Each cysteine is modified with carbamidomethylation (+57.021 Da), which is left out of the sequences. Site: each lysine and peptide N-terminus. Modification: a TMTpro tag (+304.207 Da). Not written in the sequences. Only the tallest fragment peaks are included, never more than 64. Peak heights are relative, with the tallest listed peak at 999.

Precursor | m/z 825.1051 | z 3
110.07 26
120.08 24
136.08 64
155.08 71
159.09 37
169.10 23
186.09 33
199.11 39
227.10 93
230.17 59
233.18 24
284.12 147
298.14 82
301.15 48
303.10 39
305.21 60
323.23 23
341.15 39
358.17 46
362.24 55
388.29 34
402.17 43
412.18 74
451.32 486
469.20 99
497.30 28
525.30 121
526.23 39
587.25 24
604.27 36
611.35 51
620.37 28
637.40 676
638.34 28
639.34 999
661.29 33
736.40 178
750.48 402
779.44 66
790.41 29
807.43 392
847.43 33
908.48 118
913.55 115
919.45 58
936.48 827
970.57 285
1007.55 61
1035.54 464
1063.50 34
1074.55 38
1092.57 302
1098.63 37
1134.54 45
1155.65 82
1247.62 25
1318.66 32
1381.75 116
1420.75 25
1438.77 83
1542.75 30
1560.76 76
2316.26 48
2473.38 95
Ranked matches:
1) GYNPAEVGPEGQGYLWK: high
Chemical formula: C102[13C]14H171N23[15N]4O32
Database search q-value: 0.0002
Precursor neutral mass: 2472.293 Da
Order not fixed by the main ion series: P9-E10
Annotation: b3 639.34, b6 936.48, y2 637.40, y1 451.32, b7 1035.54, y3 750.48, b5 807.43, b8 1092.57, y5 970.57, b4 736.40, int. GPE 284.12, b2 525.30, a6 908.48, y9 1381.75, y4 913.55, int. PEGQG 469.20, int. PE 227.10, y10 1438.77, y7 1155.65, int. PAE 298.14, b13 1560.76, int. NPAE 412.18, int. GP 155.08, a5 779.44, Imm-Y 136.08, a7 1007.55, tag ion 305.21, b6-NH3 919.45, b1 362.24, a3 611.35, int. GPEG 341.15, int. PE-CO 199.11, b8-H2O 1074.55, Imm-W 159.09, y6 1098.63, int. GQ 186.09, b10 1318.66, b13-H2O 1542.75, b5-NH3 790.41, a2 497.30, y2-NH3 620.37, y10-H2O 1420.75, int. PA 169.10

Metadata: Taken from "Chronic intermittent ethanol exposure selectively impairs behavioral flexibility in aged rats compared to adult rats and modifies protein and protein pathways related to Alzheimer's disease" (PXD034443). The sample comes from Rattus norvegicus. Recorded for this sample: material: hippocampus; time: young adult (8 weeks old at start); tmt mix: ethanol gavage and water gavage rats; fraction: 3. enzyme=trypsin. The measurements were made on Q Exactive HF.